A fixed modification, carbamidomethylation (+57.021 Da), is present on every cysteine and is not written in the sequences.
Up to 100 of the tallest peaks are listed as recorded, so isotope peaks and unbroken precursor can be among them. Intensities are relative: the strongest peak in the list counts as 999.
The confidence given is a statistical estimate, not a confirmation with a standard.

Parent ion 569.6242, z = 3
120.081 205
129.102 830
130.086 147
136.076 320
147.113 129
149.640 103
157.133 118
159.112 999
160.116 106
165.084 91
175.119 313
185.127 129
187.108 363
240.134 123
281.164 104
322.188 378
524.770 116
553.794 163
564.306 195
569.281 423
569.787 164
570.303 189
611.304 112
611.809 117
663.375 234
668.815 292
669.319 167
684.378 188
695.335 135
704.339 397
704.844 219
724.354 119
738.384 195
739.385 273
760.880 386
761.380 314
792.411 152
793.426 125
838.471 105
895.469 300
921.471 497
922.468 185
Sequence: SVIADDGKEEVIEFR
Match confidence: 0.99
PTMs: none | Formula: C74H119N19O27 | Matched intensity: 60% | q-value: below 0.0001 | Precursor neutral mass: 1705.851 Da | Residues the ladder does not order: S1-V2, G7-K8, I12-E13
What each peak is: immonium F (120.081), int. IA-CO (157.133), a2 (159.112), a2 iso1 (160.116), y1 (175.119), int. IA (185.127), b2 (187.108), y2 (322.188), y9^2 (553.794), y4 (564.306), y10^2 (611.304), y10^2 iso1 (611.809), y5 (663.375), y11^2 (668.815), y11^2 iso1 (669.319), y12-H2O^2 (695.335), y12^2 (704.339), y12^2 iso1 (704.844), y13^2 (760.880), y13^2 iso1 (761.380), y6 (792.411), y7 (921.471), y7 iso1 (922.468)

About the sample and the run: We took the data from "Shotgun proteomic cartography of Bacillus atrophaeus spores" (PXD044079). Taxon: Bacillus atrophaeus ATCC 9372. Experimental condition: strain: ATCC 9372; material: spores; extract: SDS-PAGE single band, trypsin digest. Proteins were digested with trypsin. Data acquired on Q Exactive HF.